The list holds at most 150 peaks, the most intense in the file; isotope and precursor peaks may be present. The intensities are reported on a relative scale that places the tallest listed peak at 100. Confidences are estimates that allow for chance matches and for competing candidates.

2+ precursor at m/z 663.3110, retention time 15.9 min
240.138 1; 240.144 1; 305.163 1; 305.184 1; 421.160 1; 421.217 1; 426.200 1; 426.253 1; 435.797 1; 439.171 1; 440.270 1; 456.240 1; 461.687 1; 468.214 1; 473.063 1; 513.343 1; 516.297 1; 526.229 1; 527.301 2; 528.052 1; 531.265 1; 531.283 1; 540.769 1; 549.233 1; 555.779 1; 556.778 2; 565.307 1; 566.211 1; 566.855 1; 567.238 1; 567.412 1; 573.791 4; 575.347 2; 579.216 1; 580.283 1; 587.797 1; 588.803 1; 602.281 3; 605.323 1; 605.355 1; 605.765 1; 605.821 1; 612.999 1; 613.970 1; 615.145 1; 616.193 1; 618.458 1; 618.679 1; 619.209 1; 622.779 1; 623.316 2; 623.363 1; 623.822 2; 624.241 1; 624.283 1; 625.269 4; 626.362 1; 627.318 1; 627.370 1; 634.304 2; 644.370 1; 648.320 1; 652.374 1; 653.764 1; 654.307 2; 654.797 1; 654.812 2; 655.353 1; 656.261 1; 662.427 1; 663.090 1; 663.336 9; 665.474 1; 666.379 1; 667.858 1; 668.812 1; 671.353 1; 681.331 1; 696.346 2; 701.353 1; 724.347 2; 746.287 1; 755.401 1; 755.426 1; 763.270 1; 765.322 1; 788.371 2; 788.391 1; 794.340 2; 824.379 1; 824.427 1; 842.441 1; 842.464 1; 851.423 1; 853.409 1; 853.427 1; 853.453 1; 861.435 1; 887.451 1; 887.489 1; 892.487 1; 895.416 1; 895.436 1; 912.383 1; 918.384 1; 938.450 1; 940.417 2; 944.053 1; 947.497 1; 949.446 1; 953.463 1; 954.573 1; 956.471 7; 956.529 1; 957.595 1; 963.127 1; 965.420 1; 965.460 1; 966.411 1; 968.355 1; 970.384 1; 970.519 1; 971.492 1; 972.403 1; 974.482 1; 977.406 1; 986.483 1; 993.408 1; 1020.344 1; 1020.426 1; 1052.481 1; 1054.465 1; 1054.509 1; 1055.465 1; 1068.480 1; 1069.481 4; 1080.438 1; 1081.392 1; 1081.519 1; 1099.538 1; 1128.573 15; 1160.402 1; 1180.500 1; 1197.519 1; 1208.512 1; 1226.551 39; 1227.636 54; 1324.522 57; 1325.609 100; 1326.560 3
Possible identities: {"KEQSEVSVS[+79.9663]PR": "fairly confident, 90%"}
Mods: phosphorylation on S9
Molecular formula: C51H89N16O23P
Error: +3.8 ppm
Matched intensity: 34%
Bond coverage: 8 of 10
From protein: Arginine/serine-rich coiled-coil protein 2 (RSRC2, Q7L4I2)
Residues: 24-34
Neutral mass: 1324.607 Da
Peak labels: b2-H2O+ at 240.138, y3-H2O+ at 421.160, y3+ at 439.171, y4-H3PO4+ at 440.270, y9-NH3++ at 526.229, y5-H3PO4+ at 527.301, b10-H2O++ at 567.238, b5+ at 602.281, y5+ at 625.269, y6-H3PO4+ at 626.362, p-H2O++ at 654.307, p-NH3++ at 654.797, p-H2O++ isotope at 654.812, b6+ at 701.353, y6+ at 724.347, y7-H3PO4+ at 755.401, b7+ at 788.371, y8-H3PO4+ at 842.441, b8+ at 887.451, y8+ at 940.417, b9-H3PO4+ at 956.471, b9+ at 1054.465, b9+ isotope at 1055.465, y9+ at 1068.480, y10-H3PO4+ at 1099.538, y10-NH3+ at 1180.500, y10+ at 1197.519, p+ at 1325.609

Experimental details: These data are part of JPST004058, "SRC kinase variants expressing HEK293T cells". This sample is of Homo sapiens origin. Sample details: strain: HEK293T; material: cell lysate; extract: TiO2 phosphopeptide enrichment. Protein cleavage by trypsin.